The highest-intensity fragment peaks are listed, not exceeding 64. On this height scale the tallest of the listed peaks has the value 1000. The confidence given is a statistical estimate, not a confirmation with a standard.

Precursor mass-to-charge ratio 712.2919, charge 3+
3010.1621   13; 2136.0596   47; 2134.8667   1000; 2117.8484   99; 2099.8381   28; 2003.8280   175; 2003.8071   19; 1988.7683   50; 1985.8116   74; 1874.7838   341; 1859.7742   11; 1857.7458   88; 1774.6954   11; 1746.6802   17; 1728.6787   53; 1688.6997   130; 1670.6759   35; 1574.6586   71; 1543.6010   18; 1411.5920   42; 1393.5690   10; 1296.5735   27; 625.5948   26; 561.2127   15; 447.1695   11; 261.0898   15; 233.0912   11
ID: MEWNYDAQVNAQQWADK + a potassium ion in place of a proton (+37.956 Da) (site open), 40%
Observed mass: 2133.854 Da
What each peak is:
3010.1621   13 [n/a]; 2136.0596   47 [n/a]; 2134.8667   1000 [precursor]; 2117.8484   99 [n/a]; 2099.8381   28 [n/a]; 2003.8280   175 [y16]; 2003.8071   19 [n/a]; 1988.7683   50 [b16]; 1985.8116   74 [y16-H2O]; 1874.7838   341 [y15]; 1859.7742   11 [n/a]; 1857.7458   88 [y15-NH3]; 1774.6954   11 [n/a]; 1746.6802   17 [n/a]; 1728.6787   53 [n/a]; 1688.6997   130 [y14]; 1670.6759   35 [n/a]; 1574.6586   71 [y13]; 1543.6010   18 [n/a]; 1411.5920   42 [y12]; 1393.5690   10 [n/a]; 1296.5735   27 [n/a]; 625.5948   26 [y15(3+)]; 561.2127   15 [b4]; 447.1695   11 [b3]; 261.0898   15 [b2]; 233.0912   11 [n/a]

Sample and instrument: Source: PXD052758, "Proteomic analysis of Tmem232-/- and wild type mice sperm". The sample was obtained from Mus musculus. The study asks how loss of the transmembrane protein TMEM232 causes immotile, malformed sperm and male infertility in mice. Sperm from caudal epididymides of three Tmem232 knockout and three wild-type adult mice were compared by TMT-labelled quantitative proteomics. Sample conditions: material: sperm from caudal epididymis; time: 8 weeks old; multiplexed genotypes: Tmem232 knockout and wild type. Proteins were cut into peptides with trypsin. Mass spectrometer used: timsTOF Pro. These are deconvoluted peaks, so an ion of higher charge, the precursor included, can appear at its 1+ m/z.